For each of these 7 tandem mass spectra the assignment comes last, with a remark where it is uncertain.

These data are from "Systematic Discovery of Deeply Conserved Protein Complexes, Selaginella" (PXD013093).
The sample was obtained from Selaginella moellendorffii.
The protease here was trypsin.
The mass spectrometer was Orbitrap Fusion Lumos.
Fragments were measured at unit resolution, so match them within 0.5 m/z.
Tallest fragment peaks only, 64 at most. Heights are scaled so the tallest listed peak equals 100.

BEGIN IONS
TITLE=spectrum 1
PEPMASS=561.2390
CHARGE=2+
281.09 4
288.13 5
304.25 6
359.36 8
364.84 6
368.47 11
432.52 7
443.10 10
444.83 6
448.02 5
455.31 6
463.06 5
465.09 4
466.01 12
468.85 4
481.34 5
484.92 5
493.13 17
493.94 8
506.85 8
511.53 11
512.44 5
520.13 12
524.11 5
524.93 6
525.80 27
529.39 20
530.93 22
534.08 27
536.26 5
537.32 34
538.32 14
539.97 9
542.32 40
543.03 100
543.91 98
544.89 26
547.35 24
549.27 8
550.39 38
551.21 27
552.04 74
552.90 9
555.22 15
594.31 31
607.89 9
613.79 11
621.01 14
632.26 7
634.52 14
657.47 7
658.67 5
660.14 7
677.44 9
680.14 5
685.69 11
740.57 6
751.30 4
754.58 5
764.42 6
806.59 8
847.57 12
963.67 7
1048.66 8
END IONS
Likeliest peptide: ASEAESDQER
Chance of being right: 90%
Peak labels:
  288.13 b3
  304.25 y2
  359.36 b4
  525.80 y9^2+
  547.35 y4
  552.04 parent-H2O^2+
  634.52 y5

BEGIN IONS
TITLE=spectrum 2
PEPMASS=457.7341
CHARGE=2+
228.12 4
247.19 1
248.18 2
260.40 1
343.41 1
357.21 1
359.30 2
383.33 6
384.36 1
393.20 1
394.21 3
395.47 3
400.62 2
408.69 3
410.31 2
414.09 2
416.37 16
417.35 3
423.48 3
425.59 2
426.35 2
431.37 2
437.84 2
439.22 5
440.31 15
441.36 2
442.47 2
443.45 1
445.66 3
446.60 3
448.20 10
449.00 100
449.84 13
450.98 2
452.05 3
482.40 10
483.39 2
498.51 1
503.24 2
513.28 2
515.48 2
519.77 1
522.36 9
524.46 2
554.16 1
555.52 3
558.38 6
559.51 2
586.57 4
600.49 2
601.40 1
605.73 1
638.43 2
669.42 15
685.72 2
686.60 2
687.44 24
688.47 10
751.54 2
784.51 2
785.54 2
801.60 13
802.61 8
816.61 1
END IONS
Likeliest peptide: INEYFTK
Chance of being right: 70%
Peak labels:
  228.12 b2
  395.47 y3
  449.00 parent-H2O^2+
  503.24 b4-NH3
  558.38 y4
  559.51 y4 isotope
  669.42 y5-H2O
  687.44 y5
  688.47 y5 isotope
  801.60 y6
  802.61 y6 isotope

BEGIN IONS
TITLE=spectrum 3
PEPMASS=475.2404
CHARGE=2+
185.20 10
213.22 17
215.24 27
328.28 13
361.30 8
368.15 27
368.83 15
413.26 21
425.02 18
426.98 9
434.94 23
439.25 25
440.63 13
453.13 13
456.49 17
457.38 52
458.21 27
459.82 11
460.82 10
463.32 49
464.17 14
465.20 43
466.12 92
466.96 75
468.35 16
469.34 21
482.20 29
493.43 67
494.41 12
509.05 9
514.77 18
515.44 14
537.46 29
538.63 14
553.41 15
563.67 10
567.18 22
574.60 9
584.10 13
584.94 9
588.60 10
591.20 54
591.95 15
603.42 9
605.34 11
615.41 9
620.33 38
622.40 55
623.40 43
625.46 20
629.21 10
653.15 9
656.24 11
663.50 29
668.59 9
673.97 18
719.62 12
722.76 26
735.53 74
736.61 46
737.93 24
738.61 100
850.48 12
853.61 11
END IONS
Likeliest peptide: VDIEGFNR
Chance of being right: 60%
Peak labels:
  215.24 b2
  328.28 b3
  457.38 b4
  466.12 parent-H2O^2+
  493.43 y4
  494.41 y4 isotope
  622.40 y5
  735.53 y6
  850.48 y7

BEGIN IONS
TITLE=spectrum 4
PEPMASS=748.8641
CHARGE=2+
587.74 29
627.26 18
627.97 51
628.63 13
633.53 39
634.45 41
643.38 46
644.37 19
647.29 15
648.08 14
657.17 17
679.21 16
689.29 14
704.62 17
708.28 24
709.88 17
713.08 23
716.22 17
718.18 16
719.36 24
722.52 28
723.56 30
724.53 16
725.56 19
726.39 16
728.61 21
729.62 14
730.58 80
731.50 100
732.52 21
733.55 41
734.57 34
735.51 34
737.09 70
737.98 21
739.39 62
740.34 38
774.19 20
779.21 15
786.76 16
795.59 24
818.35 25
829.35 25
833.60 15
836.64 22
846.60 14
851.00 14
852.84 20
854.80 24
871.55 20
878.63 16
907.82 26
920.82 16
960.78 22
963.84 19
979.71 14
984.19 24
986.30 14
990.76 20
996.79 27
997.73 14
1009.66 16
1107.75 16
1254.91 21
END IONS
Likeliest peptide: unidentified

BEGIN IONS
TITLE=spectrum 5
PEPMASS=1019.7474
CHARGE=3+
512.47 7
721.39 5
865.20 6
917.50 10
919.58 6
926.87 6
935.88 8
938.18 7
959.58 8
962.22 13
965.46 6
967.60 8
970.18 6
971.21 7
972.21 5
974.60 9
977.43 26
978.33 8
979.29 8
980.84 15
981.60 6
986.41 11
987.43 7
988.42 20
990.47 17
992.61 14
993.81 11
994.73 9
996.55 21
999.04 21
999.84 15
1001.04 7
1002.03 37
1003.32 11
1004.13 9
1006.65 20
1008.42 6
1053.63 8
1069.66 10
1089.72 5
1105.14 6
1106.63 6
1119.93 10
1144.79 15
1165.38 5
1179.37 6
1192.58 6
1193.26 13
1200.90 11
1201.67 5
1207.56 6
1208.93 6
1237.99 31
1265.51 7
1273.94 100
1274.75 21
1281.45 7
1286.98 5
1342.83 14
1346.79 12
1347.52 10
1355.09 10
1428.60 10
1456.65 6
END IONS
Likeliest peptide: unidentified

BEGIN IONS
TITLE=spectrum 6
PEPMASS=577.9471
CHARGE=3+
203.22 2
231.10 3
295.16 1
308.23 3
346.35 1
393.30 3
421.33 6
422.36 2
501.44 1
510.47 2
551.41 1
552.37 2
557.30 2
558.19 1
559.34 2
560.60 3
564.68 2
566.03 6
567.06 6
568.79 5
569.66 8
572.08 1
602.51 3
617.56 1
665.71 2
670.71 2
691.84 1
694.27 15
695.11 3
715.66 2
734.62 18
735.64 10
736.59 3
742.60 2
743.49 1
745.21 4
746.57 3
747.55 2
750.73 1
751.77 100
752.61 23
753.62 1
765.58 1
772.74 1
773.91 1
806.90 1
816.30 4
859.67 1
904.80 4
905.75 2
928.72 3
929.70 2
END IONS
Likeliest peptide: TEDGPDYAEFLHLPK
Chance of being right: 50%
Peak labels:
  231.10 b2
  559.34 y9^2+
  694.27 y12^2+
  751.77 y13^2+

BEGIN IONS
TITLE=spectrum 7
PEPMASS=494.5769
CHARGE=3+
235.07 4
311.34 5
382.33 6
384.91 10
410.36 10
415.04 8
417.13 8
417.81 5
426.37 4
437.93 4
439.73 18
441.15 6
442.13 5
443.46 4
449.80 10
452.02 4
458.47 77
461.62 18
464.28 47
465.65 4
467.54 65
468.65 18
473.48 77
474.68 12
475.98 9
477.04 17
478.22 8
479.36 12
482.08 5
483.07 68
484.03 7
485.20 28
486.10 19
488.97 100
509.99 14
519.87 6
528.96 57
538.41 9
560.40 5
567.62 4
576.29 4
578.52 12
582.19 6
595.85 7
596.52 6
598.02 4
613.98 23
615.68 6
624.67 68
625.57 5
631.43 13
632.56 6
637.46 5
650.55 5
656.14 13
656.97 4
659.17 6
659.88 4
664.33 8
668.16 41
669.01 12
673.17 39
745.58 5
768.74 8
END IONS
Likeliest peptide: unassigned